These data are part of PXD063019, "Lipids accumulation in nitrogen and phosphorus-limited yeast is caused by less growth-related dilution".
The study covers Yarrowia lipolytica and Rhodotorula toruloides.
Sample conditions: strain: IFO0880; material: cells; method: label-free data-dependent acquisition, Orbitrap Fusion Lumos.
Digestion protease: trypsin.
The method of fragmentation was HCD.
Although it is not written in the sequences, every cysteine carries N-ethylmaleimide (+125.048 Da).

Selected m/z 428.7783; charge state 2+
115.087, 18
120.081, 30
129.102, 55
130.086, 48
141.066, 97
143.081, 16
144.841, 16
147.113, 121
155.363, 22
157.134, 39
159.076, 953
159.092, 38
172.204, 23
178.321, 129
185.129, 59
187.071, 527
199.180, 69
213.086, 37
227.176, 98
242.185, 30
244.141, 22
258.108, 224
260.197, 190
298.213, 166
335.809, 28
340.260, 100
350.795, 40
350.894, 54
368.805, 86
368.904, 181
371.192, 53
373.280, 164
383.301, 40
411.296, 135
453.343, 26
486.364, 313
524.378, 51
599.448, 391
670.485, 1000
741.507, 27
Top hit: DAALLLLK
Assignment confidence: confident, 99%
Competing matches: none close
Modifications: none | Chemical formula: C40H73N9O11 | Theoretical neutral mass: 855.5430 Da | Explained intensity: 84% | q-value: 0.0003
Identified fragments: int(AA-CO) 115.087; y1-H2O 129.102; y1-NH3 130.086; int(AA) 143.081; y1 147.113; int(AL-CO) 157.134; a2 159.076; int(AL) 185.129; b2 187.071; int(LL-CO) 199.180; int(LL) 227.176; y2-H2O 242.185; b3 258.108; y2 260.197; int(ALL) 298.213; int(LLL) 340.260; b4 371.192; y3 373.280; int(ALLL) 411.296; int(LLLL) 453.343; y4 486.364; y5 599.448; y6 670.485